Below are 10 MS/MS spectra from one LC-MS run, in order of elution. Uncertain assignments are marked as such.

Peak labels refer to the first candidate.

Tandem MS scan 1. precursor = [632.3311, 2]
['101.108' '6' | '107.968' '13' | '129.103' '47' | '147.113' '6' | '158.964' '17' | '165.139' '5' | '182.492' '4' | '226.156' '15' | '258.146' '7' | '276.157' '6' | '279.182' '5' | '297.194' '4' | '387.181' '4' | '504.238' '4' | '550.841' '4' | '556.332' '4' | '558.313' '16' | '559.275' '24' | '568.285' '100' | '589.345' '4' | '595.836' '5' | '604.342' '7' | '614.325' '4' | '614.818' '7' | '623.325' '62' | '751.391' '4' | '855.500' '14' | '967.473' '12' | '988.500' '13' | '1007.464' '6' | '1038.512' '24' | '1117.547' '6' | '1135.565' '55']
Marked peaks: y1 +K at 147.11, y2 +E at 276.16, y6 at 751.39, y8 +SE at 967.47, y9 +A at 1038.51, y10 +P at 1135.57, y10^2+ at 568.29, b2 +KP at 226.16, b3 +A at 297.19, b9 at 988.50, b10 +E at 1117.55, b10^2+ at 559.28, y1-18 at 129.10, y2-18 at 258.15, b3-18 at 279.18, a1 at 101.11, p-18^2+ at 623.33
Hits: {"KPASEKPVEEK with a sodium ion in place of a proton (+21.982 Da); the site is not settled": 0.90}
Taxon: Arabidopsis thaliana; Measured neutral mass: 1262.648 Da

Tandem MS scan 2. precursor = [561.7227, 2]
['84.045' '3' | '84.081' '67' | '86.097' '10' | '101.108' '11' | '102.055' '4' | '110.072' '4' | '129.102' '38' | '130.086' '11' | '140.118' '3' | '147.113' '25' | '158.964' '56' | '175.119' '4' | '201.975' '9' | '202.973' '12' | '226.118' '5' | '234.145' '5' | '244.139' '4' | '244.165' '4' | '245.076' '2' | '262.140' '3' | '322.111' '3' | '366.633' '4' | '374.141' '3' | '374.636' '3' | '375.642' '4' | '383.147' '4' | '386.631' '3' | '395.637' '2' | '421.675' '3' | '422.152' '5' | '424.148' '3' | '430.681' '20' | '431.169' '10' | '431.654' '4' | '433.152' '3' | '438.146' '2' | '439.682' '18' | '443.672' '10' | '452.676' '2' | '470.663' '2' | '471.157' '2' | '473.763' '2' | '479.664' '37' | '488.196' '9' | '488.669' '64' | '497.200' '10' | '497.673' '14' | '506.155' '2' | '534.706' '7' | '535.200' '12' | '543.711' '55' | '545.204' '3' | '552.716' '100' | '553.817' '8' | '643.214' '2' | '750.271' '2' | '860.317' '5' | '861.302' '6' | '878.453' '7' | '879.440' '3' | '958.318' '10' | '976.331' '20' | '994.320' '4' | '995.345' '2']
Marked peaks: nothing assigned
Hits: none found
Measured neutral mass: 1121.431 Da

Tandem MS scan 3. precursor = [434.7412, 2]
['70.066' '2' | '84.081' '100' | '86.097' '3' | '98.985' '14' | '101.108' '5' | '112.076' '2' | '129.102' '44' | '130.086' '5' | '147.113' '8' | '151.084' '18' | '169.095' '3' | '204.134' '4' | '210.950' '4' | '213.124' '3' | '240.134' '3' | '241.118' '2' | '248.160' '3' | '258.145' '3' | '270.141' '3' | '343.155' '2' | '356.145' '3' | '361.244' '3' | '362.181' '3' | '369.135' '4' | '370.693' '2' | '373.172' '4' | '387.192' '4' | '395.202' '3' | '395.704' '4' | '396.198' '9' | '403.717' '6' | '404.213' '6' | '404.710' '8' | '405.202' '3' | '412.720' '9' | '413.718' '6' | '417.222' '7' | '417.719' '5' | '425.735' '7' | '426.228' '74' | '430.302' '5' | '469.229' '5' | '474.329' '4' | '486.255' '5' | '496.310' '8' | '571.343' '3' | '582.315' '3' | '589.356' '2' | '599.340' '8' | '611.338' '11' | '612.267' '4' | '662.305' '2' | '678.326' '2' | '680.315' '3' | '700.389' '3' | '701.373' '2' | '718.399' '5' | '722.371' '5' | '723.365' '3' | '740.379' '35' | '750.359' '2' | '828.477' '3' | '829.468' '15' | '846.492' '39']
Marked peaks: nothing assigned
Hits: not identified
Measured neutral mass: 867.468 Da

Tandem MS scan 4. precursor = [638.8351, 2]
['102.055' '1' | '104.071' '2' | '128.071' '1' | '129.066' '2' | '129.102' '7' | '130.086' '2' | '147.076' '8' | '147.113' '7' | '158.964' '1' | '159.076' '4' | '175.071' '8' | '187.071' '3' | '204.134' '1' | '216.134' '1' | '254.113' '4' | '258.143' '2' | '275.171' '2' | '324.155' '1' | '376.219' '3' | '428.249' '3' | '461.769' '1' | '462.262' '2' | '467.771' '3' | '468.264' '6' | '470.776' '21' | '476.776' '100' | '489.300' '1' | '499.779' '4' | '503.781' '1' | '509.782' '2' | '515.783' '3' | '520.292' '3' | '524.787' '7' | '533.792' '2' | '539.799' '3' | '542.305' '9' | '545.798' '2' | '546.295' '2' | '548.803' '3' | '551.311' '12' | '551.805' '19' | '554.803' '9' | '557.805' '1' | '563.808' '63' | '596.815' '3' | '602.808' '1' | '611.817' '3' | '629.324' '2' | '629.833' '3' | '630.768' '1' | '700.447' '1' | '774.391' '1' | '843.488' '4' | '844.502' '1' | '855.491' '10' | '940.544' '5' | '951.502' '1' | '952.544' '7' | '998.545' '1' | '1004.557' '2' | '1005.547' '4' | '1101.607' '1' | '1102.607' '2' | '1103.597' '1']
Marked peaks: y1 +K at 147.11, y2 +Q at 275.17, y3 +T at 376.22, y4 +I at 489.30, y7 +PEK(+162.05) at 1005.55, y8 +P at 1102.61, y8^2+ at 551.81, b2 +SS at 175.07, y1-18 at 129.10, y1-17 at 130.09, y2-17 at 258.14, b3-18 at 254.11, a2 at 147.08, p-18^2+ at 629.83, E immonium at 102.06
Hits: {"SSPPEK(+162.05)ITQK": 0.90}
Mass error: -0.1 ppm; Share of listed intensity explained: 18%; Cleavages seen: 6 of 9; Measured neutral mass: 1275.656 Da

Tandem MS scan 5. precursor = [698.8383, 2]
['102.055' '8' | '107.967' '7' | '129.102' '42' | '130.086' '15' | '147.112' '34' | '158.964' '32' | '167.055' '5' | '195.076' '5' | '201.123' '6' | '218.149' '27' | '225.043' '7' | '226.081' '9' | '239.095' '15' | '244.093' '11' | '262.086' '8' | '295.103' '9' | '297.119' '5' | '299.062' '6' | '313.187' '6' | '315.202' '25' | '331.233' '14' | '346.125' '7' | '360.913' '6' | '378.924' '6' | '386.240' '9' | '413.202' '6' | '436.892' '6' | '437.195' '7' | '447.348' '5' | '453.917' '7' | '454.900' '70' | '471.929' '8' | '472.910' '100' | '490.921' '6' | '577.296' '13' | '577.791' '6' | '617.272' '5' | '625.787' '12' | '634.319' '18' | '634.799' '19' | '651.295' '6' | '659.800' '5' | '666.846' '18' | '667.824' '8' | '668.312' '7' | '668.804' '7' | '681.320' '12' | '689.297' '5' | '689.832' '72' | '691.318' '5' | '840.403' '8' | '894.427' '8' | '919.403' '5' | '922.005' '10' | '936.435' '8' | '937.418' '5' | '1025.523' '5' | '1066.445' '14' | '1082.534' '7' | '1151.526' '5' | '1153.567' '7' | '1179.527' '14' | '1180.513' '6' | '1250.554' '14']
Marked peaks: y1 +K at 147.11, y2 +A at 218.15, y3 +L at 331.23, y7 at 840.40, y9 +GK at 1025.52, y10 +G at 1082.53, y11 +A at 1153.57, y11^2+ at 577.30, y12^2+ +N at 634.32, b2 +EN at 244.09, b10 at 1066.45, b11 +L at 1179.53, b12 +A at 1250.55, b12^2+ at 625.79, y1-18 at 129.10, y1-17 at 130.09, y2-17 at 201.12, b2-18 at 226.08, b3-18 at 297.12, b7-18 at 668.31, b12-17^2+ at 617.27, a1 at 102.06, a11 at 1151.53, p-18^2+ at 689.83
Hits: {"ENAGGKETQELAK plus a sodium ion in place of a proton (+21.982 Da), site not determined": 0.90}
Measured neutral mass: 1395.662 Da

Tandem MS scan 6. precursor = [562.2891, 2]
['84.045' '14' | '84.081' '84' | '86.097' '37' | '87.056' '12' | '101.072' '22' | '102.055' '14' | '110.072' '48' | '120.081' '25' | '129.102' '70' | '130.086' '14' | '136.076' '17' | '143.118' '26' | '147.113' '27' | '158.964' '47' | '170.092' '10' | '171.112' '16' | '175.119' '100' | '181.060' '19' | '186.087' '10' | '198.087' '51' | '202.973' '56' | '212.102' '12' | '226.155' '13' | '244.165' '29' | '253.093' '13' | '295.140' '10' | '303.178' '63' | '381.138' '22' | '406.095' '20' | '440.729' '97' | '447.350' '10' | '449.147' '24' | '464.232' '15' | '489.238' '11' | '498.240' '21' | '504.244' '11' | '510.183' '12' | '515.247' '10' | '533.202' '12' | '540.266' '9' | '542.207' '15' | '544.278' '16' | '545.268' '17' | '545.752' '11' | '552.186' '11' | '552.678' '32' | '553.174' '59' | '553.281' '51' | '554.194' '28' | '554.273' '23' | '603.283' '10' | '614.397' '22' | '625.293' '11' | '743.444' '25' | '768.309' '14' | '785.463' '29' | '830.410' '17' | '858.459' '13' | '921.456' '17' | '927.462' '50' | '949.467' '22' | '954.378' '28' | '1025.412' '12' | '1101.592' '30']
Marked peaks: y1 +R at 175.12, y5 at 614.40, y6 +E at 743.44, y7 +D at 858.46, y8^2+ +D(+21.98) at 498.24, b3 +KD(+21.98)D at 381.14, b4 +E at 510.18, b8 at 949.47, y8-18^2+ at 489.24, p-18^2+ at 553.28, E-18 immonium at 84.05, K-17 immonium at 84.08, L/I immonium at 86.10, Q immonium at 101.07, E immonium at 102.06
Hits: {"KDDEVQIVR, carrying a sodium ion in place of a proton (+21.982 Da) at an undetermined site": 0.90}
Taxon: Arabidopsis thaliana; Measured neutral mass: 1122.564 Da

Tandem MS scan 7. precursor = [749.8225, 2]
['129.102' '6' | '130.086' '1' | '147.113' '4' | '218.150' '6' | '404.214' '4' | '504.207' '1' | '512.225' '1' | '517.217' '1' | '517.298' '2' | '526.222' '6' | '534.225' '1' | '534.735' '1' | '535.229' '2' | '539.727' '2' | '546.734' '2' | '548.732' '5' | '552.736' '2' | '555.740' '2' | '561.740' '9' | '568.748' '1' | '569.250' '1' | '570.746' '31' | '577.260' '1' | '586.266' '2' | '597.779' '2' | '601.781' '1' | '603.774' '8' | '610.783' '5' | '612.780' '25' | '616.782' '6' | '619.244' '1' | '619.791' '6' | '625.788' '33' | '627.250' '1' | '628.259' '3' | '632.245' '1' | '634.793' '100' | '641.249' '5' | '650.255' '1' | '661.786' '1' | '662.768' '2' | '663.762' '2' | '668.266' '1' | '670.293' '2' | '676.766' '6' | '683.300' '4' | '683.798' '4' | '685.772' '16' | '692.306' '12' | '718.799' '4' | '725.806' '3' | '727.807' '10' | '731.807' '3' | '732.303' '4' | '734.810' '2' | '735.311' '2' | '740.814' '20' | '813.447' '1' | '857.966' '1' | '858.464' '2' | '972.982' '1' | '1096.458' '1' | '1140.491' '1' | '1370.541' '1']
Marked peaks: nothing assigned
Hits: unknown
Measured neutral mass: 1497.630 Da

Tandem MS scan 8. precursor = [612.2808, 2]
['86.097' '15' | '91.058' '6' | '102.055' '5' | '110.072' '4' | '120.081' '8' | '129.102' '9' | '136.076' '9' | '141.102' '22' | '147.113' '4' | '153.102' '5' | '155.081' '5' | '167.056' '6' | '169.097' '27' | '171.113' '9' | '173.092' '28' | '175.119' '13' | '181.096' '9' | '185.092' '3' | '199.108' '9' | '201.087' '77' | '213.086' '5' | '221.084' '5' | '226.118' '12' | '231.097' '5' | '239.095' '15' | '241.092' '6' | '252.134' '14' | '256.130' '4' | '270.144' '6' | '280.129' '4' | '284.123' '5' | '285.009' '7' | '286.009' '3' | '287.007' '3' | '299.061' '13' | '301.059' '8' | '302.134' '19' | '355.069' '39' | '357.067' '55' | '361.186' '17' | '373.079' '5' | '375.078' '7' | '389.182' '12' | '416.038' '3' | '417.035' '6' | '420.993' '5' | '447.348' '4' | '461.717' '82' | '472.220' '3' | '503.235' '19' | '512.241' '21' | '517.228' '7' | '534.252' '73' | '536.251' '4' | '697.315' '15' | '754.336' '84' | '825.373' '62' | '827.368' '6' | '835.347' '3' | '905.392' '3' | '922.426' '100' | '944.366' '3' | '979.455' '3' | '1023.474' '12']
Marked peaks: y1 +R at 175.12, y4 +PC[+45.9877]I at 534.25, y5 +Y at 697.32, y6 +G at 754.34, y7 +A at 825.37, y8 +P at 922.43, y8^2+ at 461.72, y9 +T at 1023.47, y9^2+ at 512.24, b2 +AE at 201.09, b3 +T at 302.13, y4-17 at 517.23, y8-17 at 905.39, y9-18^2+ at 503.24, b3-18 at 284.12, a2 at 173.09, PA-28 internal at 141.10, PA internal at 169.10, TP-28 internal at 171.11, TP-18 internal at 181.10, TP internal at 199.11, ET-18 internal at 213.09, PAG internal at 226.12, ET internal at 231.10, TPA-18 internal at 252.13, TPA internal at 270.14, PAGY internal at 389.18, L/I immonium at 86.10, E immonium at 102.06, Y immonium at 136.08
Hits: {"AETPAGYPC[+45.9877]IR": 0.90}
Measured neutral mass: 1222.547 Da

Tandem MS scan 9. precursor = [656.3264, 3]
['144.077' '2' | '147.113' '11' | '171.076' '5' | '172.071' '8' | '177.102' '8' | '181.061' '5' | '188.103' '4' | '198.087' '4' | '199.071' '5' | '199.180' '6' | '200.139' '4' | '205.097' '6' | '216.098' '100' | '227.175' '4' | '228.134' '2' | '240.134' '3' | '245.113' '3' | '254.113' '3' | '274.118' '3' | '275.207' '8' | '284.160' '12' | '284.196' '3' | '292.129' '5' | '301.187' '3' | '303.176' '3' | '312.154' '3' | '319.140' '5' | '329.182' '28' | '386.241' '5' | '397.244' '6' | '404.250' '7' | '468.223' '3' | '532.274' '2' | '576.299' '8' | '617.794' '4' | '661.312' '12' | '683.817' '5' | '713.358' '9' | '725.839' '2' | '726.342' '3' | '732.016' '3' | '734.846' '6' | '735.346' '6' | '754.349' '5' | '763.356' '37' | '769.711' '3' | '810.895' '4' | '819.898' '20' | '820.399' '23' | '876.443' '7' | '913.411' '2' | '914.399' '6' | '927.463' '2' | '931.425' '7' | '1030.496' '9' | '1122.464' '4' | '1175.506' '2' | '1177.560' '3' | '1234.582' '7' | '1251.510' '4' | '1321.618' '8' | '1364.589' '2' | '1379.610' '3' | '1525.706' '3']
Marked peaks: y1 +K at 147.11, y2 +K at 275.21, y3 +E at 404.25, y5 +GD at 576.30, y6 +H at 713.36, y7 +W(+31.99) at 931.43, y8 +V at 1030.50, y9 +F at 1177.56, y10 +G at 1234.58, y10^2+ at 617.79, y11 +S at 1321.62, y11^2+ at 661.31, y12^2+ +F at 734.85, y13 +G at 1525.71, y13^2+ at 763.36, y14^2+ +L at 819.90, y15^2+ +I at 876.44, b2 +TN at 216.10, b3 +I at 329.18, y3-18 at 386.24, y7-18 at 913.41, y7-17 at 914.40, y12-18^2+ at 725.84, y13-18^2+ at 754.35, y14-18^2+ at 810.90, b2-18 at 198.09, b2-17 at 199.07, b3-17 at 312.15, a2 at 188.10, a3 at 301.19, GF-28 internal at 177.10, IL-28 internal at 199.18, NI-28 internal at 200.14, GF internal at 205.10, IL internal at 227.18, NI internal at 228.13, GFS-18 internal at 274.12, ILG internal at 284.20, GFS internal at 292.13, y12-18^2+ isotope at 726.34, y12^2+ isotope at 735.35, y14^2+ isotope at 820.40
Hits: {"TNILGFSGFVW(+31.99)HGDEKK": 0.90}
Mass error: -0.6 ppm; Share of listed intensity explained: 82%; Cleavages seen: 14 of 16; Measured neutral mass: 1965.957 Da

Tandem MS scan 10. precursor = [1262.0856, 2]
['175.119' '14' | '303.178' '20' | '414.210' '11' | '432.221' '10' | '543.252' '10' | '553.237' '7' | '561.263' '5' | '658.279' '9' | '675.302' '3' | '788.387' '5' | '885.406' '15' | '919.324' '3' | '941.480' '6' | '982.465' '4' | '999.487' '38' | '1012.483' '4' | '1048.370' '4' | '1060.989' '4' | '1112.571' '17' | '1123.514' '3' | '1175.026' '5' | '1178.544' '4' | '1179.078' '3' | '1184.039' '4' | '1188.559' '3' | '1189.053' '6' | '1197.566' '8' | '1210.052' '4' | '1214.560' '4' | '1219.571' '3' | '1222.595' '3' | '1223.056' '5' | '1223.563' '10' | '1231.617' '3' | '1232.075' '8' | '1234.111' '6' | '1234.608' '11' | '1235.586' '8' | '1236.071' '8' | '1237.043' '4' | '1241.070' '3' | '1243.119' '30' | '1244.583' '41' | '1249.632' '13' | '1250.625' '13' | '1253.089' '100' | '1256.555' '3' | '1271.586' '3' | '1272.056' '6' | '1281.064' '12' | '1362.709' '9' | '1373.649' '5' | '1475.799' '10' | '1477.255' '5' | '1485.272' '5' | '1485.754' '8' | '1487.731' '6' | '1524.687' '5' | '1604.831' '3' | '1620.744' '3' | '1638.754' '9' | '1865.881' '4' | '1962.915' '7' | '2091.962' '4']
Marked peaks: nothing assigned
Hits: no peptide assigned
Measured neutral mass: 2522.157 Da

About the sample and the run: The sample under study is from Arabidopsis thaliana. Conditions of this sample: material: seedling nuclei; time: 10 days old; genotype: DEK3 T313D-GFP (phospho-mimic); treatment: GFP immunoprecipitation; extract: anti-GFP pull-down of cross-linked nuclear extract. The proteins underwent trypsin digestion. Measured on Q Exactive (HCD).